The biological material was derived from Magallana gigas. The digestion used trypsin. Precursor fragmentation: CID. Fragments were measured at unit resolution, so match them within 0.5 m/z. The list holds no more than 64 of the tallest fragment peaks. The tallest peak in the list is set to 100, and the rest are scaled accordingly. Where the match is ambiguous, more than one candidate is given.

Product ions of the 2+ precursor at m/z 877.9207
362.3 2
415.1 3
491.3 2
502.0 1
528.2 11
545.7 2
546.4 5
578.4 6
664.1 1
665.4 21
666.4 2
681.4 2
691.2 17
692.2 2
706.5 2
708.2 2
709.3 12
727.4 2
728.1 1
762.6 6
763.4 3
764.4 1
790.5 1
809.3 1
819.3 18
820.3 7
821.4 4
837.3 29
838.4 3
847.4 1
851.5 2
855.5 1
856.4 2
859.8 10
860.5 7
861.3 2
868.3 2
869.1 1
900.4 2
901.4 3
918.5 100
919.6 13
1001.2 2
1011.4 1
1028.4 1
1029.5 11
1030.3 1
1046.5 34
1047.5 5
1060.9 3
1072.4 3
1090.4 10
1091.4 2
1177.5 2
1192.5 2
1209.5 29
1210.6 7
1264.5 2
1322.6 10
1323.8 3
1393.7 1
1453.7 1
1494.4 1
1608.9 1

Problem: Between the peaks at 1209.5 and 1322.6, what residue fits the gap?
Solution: Subtraction gives 113.1, which matches the residue mass of leucine or isoleucine (L/I) (113.1).

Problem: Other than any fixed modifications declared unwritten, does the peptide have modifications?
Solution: No, there is none to report.

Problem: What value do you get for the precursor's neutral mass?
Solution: It is 1753.827 Da, since (m/z − 1.00728) × 2 gives that value.

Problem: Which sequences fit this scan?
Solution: ETAMLYQPGVSSETNK
Match confidence: 99%

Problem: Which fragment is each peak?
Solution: y3 362.3, y5 578.4, y6 665.4, y9 918.5, y10 1046.5, y11 1209.5, y12 1322.6, y13^2 727.4, b5 546.4, b6 709.3, b7 837.3, b10 1090.4, b11 1177.5, b12 1264.5, y9-H2O 900.4, y9-NH3 901.4, y10-NH3 1029.5, y11-NH3 1192.5, b4-H2O 415.1, b5-H2O 528.2, b6-H2O 691.2, b7-H2O 819.3, b10-H2O 1072.4, y6 13C 666.4, b6-H2O 13C 692.2, b7 13C 838.4, y9 13C 919.6, y10-NH3 13C 1030.3, y10 13C 1047.5, b10 13C 1091.4, y11 13C 1210.6, y12 13C 1323.8